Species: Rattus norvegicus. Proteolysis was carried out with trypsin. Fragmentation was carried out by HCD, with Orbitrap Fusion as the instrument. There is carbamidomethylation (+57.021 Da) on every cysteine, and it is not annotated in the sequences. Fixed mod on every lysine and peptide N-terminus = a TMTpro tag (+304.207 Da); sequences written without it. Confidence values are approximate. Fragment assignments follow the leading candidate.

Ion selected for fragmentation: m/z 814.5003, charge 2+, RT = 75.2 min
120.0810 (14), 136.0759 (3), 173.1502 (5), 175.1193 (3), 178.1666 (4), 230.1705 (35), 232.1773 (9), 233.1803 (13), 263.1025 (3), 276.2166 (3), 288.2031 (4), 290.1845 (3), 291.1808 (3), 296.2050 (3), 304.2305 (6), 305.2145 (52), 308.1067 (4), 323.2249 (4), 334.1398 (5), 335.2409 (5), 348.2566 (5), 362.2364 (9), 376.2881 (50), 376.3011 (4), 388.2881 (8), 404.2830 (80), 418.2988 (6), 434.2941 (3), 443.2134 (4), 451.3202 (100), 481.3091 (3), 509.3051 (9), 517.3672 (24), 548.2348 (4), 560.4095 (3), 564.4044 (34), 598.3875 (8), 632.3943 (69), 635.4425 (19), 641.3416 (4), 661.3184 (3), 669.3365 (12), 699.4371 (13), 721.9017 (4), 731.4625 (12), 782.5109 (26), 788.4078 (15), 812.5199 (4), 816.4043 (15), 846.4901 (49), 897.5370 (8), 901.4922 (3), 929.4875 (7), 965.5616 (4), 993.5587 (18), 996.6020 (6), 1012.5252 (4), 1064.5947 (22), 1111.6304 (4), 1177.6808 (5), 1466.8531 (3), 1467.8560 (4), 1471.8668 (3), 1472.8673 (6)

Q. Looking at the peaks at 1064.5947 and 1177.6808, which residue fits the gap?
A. The distance between the peaks is 113.0861, which fits the residue mass of leucine or isoleucine (L/I), 113.0841.

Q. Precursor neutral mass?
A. From (m/z − 1.00728) × 2 we get 1626.986 Da.

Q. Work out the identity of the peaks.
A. {"451.32": "y1", "404.28": "b1", "632.39": "b3", "305.21": "intact tag", "376.29": "a1", "846.49": "b5", "564.40": "y2", "782.51": "y4", "517.37": "b2", "1064.59": "b7", "635.44": "y3", "993.56": "b6", "120.08": "imm F", "731.46": "b4", "897.54": "y5", "996.60": "y6", "334.14": "DFA internal", "1177.68": "b8", "965.56": "a6", "443.21": "LDVD internal", "1111.63": "y7", "434.29": "y1-NH3", "263.10": "DF internal"}

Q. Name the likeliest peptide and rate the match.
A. VLDVDFAIK
Estimated probability: 99%
Likely co-fragmented peptide: GFCFITFK, 2+, precursor 814.46. Ions: b2 509.31, y2 598.39, b3 669.34, y3 699.44, y4 812.52, b4 816.40, b5 929.49